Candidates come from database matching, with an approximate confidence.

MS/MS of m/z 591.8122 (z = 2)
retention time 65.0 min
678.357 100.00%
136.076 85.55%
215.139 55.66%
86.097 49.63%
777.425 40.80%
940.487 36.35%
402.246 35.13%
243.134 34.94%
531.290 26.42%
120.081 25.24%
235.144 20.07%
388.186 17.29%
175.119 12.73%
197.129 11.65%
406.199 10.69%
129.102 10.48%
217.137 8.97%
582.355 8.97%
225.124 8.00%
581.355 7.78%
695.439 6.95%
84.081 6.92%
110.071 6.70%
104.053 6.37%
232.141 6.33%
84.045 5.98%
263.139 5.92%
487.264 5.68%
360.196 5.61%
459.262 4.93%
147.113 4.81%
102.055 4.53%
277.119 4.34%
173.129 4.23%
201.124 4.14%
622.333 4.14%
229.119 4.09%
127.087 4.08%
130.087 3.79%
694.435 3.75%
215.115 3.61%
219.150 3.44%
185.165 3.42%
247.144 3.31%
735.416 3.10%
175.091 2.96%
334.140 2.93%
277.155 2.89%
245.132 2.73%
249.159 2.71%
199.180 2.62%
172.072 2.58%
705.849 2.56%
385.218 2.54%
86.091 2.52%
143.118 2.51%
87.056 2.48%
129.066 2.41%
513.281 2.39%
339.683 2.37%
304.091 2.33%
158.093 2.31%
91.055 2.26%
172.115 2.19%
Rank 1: ELYVFEGLGR [very high]
Mods: none; Molecular formula: C55H83N13O16; Calculated mass: 1181.6081 Da; Precursor error: +1.5 ppm; Intensity explained: 79%; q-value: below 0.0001; Protein match: Large ribosomal subunit assembly factor BipA (bipA, A0A1H4NT67); Neutral mass: 1181.610 Da
Assignments:
y1: 175.119
y2: 232.141
y4: 402.246
y5: 531.290
y6: 678.357
y6^2+: 339.683
y7: 777.425
y8: 940.487
b2: 243.134
b3: 406.199
y1-17: 158.093
y2-17: 215.115
y4-17: 385.218
y5-18: 513.281
b2-18: 225.124
b3-18: 388.186
a1: 102.055
a2: 215.139
VF-28 internal: 219.150
YV-28 internal: 235.144
VF internal: 247.144
LY-28 internal: 249.159
YV internal: 263.139
FE internal: 277.119
LY internal: 277.155
FEG internal: 334.140
Imm-E-18: 84.045
Imm-L/I: 86.097
Imm-F: 120.081
Imm-Y: 136.076

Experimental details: Material from Maribacter sp. MAR_2009_72 was analysed. Sample details: strain: MAR_2009_72 (DSM 29384); material: cells; medium: HaHa_100V with 0.3 g/L casamino acids; treatment: galactose; dose: 2 g/L; time: harvest at OD600 0.25. Proteolysis: trypsin. Note that the data were acquired on Q Exactive HF with HCD fragmentation.